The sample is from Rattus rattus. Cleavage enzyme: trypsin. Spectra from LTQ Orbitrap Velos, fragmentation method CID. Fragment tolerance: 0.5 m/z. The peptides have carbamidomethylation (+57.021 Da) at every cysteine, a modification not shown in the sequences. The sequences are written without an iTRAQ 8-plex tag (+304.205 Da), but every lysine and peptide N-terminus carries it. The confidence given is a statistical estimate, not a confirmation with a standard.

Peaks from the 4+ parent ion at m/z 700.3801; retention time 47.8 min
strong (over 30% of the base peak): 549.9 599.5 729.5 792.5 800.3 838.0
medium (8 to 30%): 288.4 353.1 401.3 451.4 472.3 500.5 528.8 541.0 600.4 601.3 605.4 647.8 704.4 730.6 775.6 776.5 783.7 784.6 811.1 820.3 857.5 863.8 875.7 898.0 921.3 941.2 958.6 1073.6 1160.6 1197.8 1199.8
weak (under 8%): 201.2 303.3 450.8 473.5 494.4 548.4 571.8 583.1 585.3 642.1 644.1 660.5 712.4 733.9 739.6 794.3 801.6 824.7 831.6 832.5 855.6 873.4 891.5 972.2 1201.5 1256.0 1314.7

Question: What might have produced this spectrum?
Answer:
* YHVPVVVVPEGSASDTQEQAILR (99%)

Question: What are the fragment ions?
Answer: 599.5 = b_8++, 549.9 = b_7++, 729.5 = y_6, 792.5 = y_15-H2O++, 1199.8 = b_20++, 288.4 = y_2, 600.4 = y_5, 704.4 = b_3, 401.3 = y_3, 472.3 = y_4, 811.1 = b_13-H2O++, 820.3 = b_13++, 1197.8 = b_8, 500.5 = b_6++, 857.5 = y_7, 863.8 = b_14++, 775.6 = b_12-H2O++, 921.3 = b_15++, 1160.6 = y_10, 958.6 = y_8, 647.8 = b_9++, 605.4 = b_2, 601.3 = y_5 M+1, 730.6 = y_6 M+1, 1073.6 = y_9, 941.2 = y_18-H2O++, 303.3 = b_2++, 473.5 = y_4 M+1, 1256.0 = b_21++, 891.5 = y_17-H2O++, 201.2 = y_3++, 450.8 = b_5++

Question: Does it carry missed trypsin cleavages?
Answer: None present.